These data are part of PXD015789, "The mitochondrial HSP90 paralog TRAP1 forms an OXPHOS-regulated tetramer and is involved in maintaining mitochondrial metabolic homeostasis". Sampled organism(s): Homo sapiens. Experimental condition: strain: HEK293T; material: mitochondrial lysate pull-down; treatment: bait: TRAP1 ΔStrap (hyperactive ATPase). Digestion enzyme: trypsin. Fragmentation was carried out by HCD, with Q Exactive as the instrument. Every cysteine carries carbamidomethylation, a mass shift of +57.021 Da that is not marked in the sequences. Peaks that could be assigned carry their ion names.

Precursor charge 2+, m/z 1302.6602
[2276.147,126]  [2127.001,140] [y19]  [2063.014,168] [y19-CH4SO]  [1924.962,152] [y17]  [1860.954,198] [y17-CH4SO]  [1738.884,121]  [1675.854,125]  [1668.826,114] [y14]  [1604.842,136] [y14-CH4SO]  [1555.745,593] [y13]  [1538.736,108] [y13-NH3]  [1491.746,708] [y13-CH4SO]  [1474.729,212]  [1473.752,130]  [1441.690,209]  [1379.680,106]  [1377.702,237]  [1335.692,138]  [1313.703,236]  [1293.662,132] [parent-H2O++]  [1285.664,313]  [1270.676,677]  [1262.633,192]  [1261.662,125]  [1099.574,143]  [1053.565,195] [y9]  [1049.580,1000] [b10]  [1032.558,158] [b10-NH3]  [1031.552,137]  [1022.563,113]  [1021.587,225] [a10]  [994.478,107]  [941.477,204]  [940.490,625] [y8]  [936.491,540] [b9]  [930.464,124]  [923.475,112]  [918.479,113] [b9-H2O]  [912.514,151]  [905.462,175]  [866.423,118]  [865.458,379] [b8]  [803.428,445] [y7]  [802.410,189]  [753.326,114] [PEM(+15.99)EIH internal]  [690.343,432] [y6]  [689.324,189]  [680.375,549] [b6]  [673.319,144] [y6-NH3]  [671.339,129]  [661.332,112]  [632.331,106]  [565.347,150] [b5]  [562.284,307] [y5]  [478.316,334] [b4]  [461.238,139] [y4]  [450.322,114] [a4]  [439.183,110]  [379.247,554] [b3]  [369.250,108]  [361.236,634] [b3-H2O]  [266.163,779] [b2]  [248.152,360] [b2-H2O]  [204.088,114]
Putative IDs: {"HKLVSDGQALPEM(+15.99)EIHLQTNAEK": "firm"}
Mods: oxidation on M13 | Theoretical neutral mass: 2603.3014 Da | Error: +1.7 ppm | Bond coverage: 14 of 22 | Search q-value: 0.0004 | From protein: Heat shock protein 75 kDa, mitochondrial (TRAP1, Q12931) | Protein positions: 129-151 | Taxon: Homo sapiens | Neutral mass: 2603.306 Da | Order not shown by the fragments: H1-K2, G7-Q8, P11-E14, N20-K23